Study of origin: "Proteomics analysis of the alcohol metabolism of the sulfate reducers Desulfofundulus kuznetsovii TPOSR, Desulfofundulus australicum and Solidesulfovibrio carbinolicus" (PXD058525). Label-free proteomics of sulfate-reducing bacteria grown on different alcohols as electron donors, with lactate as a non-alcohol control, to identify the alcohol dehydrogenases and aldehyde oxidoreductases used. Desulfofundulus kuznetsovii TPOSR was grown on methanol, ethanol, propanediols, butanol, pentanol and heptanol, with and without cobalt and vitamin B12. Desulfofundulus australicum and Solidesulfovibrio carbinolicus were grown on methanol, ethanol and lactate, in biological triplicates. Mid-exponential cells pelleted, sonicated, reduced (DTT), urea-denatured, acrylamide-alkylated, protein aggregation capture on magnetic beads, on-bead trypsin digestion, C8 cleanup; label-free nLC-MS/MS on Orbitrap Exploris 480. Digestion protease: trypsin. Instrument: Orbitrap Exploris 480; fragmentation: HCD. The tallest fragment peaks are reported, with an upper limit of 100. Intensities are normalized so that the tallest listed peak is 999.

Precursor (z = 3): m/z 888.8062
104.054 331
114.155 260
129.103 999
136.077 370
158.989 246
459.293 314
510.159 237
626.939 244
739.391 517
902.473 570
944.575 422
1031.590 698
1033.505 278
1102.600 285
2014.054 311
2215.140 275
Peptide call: DAKPDVLYMSLQNSASGALMLIQAK
P(correct): 0.90
Also possible: none
PTMs: none; Molecular formula: C116H194N30O37S2; Calculated mass: 2663.3663 Da; Mass error: +11.4 ppm; Bonds covered: 6 of 24; Source protein: Branched-chain amino acid ABC transporter substrate-binding protein (C3Y92_19645, A0A4P6HPU2); Location: 214-238
Annotated peaks:
| m/z | ion |
|---|---|
| 129.103 | y1-H2O |
| 1031.590 | y10 |
| 902.473 | b8 |
| 739.391 | b7 |
| 944.575 | y9 |
| 136.077 | Imm-Y |
| 104.054 | Imm-M |
| 459.293 | y4 |
| 1033.505 | b9 |